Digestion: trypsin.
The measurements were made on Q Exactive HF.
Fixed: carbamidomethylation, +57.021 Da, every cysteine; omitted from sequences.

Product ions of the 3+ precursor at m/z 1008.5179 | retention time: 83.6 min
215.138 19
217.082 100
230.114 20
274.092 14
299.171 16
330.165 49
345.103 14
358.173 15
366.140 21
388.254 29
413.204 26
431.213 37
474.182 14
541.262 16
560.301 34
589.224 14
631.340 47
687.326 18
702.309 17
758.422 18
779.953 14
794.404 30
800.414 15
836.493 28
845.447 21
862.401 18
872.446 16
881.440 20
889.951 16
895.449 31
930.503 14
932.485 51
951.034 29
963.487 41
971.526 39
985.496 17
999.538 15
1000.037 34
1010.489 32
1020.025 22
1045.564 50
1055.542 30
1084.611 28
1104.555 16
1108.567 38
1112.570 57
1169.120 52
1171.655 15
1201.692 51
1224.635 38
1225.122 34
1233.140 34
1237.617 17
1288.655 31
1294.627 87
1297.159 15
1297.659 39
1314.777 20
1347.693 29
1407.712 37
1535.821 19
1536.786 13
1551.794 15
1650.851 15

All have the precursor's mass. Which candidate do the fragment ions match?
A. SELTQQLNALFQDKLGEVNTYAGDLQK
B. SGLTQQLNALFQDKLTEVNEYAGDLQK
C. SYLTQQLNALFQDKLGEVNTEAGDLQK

A
The counts of b and y ions that match are 26 for A, 4 for B and 6 for C.

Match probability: 99%
Identified fragments:
217.08,b2+
1294.63,y12+
1112.57,y20++
1169.12,y21++
330.17,b3+
631.34,y6+
963.49,y17++
1297.66,y23++ iso1
1224.64,y22-NH3++
1108.57,y10+
1407.71,y13+
431.21,b4+
1233.14,y22++
560.30,y5+
895.45,y8+
1288.66,y23-NH3++
794.40,y7+
1055.54,y19++
1347.69,y24++
388.25,y3+
413.20,b4-H2O+
1020.03,y18++
881.44,y16-NH3++
230.11,int(TQ)
215.14,int(LT)
1535.82,y14+
687.33,b6+
985.50,b9+
1237.62,y11+
299.17,int(LNA)
889.95,y16++
541.26,b5-H2O+
358.17,int(TQQ)
1650.85,y15+
1297.16,y23++
800.41,b7+